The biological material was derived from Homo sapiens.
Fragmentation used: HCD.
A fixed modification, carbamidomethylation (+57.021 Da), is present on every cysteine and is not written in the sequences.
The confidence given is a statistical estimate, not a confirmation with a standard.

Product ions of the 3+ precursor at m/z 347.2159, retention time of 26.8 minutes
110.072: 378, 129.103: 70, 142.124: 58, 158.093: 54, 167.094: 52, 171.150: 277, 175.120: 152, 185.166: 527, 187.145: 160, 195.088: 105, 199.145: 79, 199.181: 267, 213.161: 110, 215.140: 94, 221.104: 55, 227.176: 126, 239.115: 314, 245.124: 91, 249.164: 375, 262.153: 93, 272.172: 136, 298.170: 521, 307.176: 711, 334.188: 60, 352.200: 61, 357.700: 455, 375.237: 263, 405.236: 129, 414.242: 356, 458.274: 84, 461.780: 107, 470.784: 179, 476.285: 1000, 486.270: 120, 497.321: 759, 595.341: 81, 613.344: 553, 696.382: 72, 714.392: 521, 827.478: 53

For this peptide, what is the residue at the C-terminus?
That is arginine (R).

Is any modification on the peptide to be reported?
Negative.

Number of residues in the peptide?
9 amino acid residues.

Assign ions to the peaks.
imm H = 110.072, y1-NH3 = 158.093, y1 = 175.120, a2 = 185.166, int. LT-CO = 187.145, int. LL-CO = 199.181, b2 = 213.161, int. LT = 215.140, int. TH-H2O = 221.104, int. LL = 227.176, int. TH = 239.115, y2-NH3 = 245.124, y2 = 262.153, y5-H2O^2 = 298.170, y5^2 = 307.176, int. LTH-H2O = 334.188, int. LTH = 352.200, y6^2 = 357.700, y3 = 375.237, y7-H2O^2 = 405.236, y7^2 = 414.242, y4-H2O = 458.274, y8-H2O^2 = 461.780, y8^2 = 470.784, y4 = 476.285, y5 = 613.344, y6-H2O = 696.382, y6 = 714.392, y7 = 827.478

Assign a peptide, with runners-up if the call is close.
VLLTHTISR - 99%

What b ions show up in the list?
b2.

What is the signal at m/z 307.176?
m/z 307.176 corresponds to y5^2, i.e. the last 5 residues (HTISR), charge 2+.